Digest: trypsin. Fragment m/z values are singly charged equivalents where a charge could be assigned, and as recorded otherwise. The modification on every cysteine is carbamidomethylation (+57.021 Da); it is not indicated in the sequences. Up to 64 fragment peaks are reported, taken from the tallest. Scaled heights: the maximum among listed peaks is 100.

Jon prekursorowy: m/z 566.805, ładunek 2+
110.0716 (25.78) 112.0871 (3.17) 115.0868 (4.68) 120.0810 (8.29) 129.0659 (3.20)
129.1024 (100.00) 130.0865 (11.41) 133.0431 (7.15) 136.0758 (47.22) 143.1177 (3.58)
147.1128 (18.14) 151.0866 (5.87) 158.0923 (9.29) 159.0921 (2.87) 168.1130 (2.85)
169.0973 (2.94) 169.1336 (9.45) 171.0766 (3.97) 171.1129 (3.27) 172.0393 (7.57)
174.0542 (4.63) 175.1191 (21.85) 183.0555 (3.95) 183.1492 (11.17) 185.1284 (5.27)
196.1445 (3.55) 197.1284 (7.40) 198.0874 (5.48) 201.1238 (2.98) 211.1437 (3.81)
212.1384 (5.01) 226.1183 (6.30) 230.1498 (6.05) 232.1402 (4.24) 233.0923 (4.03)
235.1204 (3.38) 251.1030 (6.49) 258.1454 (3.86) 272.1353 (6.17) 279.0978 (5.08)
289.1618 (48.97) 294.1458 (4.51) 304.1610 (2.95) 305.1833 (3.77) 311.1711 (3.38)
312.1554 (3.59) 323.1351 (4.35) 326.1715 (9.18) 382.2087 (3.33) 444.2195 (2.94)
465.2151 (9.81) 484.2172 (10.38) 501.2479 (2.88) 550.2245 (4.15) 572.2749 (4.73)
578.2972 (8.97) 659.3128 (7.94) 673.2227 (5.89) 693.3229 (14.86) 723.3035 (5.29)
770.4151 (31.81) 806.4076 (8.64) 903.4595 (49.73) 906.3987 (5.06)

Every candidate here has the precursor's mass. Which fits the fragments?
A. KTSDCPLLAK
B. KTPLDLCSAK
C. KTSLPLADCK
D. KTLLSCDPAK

Which one? B, KTPLDLCSAK.

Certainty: firm, 99%
Annotation:
147.1128,y1 +K
305.1833,y3 +SA
465.2151,y4 +C
578.2972,y5 +L
693.3229,y6 +D
806.4076,y7 +L
903.4595,y8 +P
230.1498,b2 +KT
129.1024,y1-H2O
130.0865,y1-NH3
201.1238,y2-NH3
212.1384,b2-H2O
326.1715,internal-PLD
133.0431,immonium C(cam)